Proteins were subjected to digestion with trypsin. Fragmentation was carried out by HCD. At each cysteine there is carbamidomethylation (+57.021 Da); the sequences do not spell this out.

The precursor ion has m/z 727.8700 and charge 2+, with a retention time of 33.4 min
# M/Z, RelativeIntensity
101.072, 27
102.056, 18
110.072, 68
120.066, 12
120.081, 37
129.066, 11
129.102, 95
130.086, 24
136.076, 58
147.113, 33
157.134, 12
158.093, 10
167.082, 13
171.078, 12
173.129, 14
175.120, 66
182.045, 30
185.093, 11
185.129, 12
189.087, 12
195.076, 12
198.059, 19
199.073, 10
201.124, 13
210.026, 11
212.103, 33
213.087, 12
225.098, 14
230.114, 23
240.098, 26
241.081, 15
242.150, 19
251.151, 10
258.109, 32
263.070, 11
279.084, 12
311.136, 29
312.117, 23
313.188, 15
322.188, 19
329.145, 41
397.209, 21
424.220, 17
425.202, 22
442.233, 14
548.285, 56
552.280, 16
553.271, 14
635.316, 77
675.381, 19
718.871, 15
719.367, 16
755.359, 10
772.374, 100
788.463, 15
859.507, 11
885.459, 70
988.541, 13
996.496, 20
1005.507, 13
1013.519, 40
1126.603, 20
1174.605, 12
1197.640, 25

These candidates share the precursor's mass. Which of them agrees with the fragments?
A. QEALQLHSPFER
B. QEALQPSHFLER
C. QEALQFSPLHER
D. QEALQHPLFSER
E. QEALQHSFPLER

Choice A (QEALQLHSPFER). Matched b and y ions per candidate: 11 for A, 8 for B, 8 for C, 8 for D and 8 for E.

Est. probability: 99%
Peak annotations:
175.12,y(1)+
548.29,y(4)+
635.32,y(5)+
772.37,y(6)+
885.46,y(7)+
1013.52,y(8)+
1126.60,y(9)+
1197.64,y(10)+
258.11,b(2)+
329.15,b(3)+
442.23,b(4)+
158.09,y(1)-NH3+
996.50,y(8)-NH3+
240.10,b(2)-H2O+
241.08,b(2)-NH3+
311.14,b(3)-H2O+
312.12,b(3)-NH3+
424.22,b(4)-H2O+
425.20,b(4)-NH3+
552.28,b(5)-H2O+
101.07,a(1)+
230.11,a(2)+
718.87,p-H2O++
719.37,p-NH3++
157.13,internal AL-CO
167.08,internal SP-H2O
185.09,internal SP
185.13,internal AL
225.10,internal HS
242.15,internal LQ
251.15,internal LH
313.19,internal ALQ
102.06,E immonium
110.07,H immonium
120.08,F immonium